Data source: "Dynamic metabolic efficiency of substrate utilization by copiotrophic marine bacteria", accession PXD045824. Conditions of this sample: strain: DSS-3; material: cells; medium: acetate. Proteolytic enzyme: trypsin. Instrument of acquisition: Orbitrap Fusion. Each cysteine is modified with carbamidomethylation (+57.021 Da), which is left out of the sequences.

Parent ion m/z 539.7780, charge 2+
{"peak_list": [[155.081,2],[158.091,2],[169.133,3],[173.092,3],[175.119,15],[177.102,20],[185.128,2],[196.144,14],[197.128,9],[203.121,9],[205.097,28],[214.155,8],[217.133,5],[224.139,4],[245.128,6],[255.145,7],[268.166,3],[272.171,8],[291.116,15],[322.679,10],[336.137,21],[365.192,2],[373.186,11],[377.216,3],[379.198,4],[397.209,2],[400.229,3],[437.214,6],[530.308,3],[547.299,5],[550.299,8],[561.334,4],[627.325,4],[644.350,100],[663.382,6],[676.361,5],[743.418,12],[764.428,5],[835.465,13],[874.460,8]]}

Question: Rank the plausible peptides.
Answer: GFMVPFQPR - 0.99

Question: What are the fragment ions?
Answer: 644.350 y5; 205.097 b2; 336.137 b3; 177.102 a2; 175.119 y1; 743.418 y6; 373.186 internal-PFQ; 322.679 y5++; 197.128 internal-VP; 874.460 y7; 272.171 y2; 255.145 y2-NH3; 245.128 internal-PF; 547.299 y4; 217.133 internal-PF-CO; 627.325 y5-NH3; 169.133 internal-VP-CO; 400.229 y3; 158.091 y1-NH3
Looks chimeric with: QIATLIFDR, 2+, precursor 538.81. Ions: 437.214 y3; 550.299 y4; 663.382 y5; 764.428 y6; 835.465 y7